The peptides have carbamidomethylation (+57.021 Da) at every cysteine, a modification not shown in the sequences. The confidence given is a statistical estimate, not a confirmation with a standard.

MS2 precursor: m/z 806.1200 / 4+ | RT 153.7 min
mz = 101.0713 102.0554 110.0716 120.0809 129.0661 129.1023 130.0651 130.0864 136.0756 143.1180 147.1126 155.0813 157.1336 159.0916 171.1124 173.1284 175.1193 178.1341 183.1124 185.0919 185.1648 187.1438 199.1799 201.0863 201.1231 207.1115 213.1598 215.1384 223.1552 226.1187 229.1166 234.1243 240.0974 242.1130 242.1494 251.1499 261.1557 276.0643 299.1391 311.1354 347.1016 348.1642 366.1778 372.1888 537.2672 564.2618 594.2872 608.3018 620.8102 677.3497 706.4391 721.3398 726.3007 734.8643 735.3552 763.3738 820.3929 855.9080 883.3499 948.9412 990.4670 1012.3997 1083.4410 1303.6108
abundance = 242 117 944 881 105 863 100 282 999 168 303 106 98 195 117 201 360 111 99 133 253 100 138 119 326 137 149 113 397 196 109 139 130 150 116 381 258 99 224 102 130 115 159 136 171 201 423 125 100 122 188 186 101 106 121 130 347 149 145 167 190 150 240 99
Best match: HIDIDPNNAHILDGNAADLQAECDAFENK with an M+1 precursor
Reliability: 0.85
Could also be: another sequence or form - 0.15
Intensity explained: 62%
Bonds covered: 19 of 28
Ion assignments: y1 147.1126 | y2 261.1557 | y4 537.2672 | y5 608.3018 | y7 883.3499 | y8 1012.3997 | y9 1083.4410 | b2 251.1499 | b3 366.1778 | b5 594.2872 | b9 990.4670 | b10++ 564.2618 | b11++ 620.8102 | b12++ 677.3497 | b13++ 734.8643 | b14++ 763.3738 | b15++ 820.3929 | b16++ 855.9080 | b18++ 948.9412 | y1-H2O 129.1023 | y1-NH3 130.0864 | y3-H2O 372.1888 | b3-H2O 348.1642 | a2 223.1552 | internal AE 201.0863 | internal ID-CO 201.1231 | internal ID 229.1166 | internal LQ 242.1494 | internal CD 276.0643 | internal CDA 347.1016 | imm(Q) 101.0713 | imm(E) 102.0554 | imm(H) 110.0716 | imm(F) 120.0809

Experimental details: The sample was obtained from Homo sapiens. Conditions of this sample: material: primary fibroblasts; treatment: untreated control; extract: cytoplasmic fraction; method: LC-MS/MS data-dependent, Q Exactive, label-free. Proteins were digested with trypsin. MS/MS fragmentation: HCD.